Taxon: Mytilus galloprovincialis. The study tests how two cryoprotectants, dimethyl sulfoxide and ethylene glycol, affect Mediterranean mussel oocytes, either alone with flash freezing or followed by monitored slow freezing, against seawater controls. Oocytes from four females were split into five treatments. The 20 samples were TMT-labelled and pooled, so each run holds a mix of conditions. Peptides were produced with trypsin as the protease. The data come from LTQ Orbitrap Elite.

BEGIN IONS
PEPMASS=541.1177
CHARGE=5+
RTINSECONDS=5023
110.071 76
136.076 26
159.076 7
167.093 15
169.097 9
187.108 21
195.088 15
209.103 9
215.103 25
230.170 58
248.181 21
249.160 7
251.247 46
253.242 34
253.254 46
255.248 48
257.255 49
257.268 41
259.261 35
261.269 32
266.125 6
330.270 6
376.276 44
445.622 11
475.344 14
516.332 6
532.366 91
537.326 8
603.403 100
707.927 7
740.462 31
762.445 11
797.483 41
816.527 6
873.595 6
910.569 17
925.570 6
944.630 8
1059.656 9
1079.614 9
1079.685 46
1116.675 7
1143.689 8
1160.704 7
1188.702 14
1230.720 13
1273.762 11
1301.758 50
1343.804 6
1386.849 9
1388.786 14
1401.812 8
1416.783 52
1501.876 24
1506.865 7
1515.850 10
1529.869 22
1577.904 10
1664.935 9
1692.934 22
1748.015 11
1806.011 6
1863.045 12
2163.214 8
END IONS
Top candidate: VDASAK(tmt)K(tmt)ENNIYLGHAGVK(tmt)
ID confidence: near certain
Other contenders: n/a
Mods: a TMT 6/10/11-plex tag on K6, a TMT 6/10/11-plex tag on K7 and a TMT 6/10/11-plex tag on K19 | Molecular formula: C112[13C]12H204N29[15N]3O34 | Error: -0.4 ppm | Share of listed intensity explained: 44% | Bond coverage: 11 of 18 | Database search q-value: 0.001 | Measured neutral mass: 2700.552 Da
What each peak is: 376.28 is y1 +K(tmt), 475.34 is y2 +V, 532.37 is y3 +G, 603.40 is y4 +A, 740.46 is y5 +H, 797.48 is y6 +G, 910.57 is y7 +L, 1301.76 is y18++, 215.10 is b2 +VD, 1401.81 is b9, 1515.85 is b10 +N, 187.11 is a2, 266.13 is int GHA, 516.33 is int SAK(tmt), 873.60 is int SAK(tmt)K(tmt), 110.07 is imm(H), 136.08 is imm(Y), 230.17 is tag ion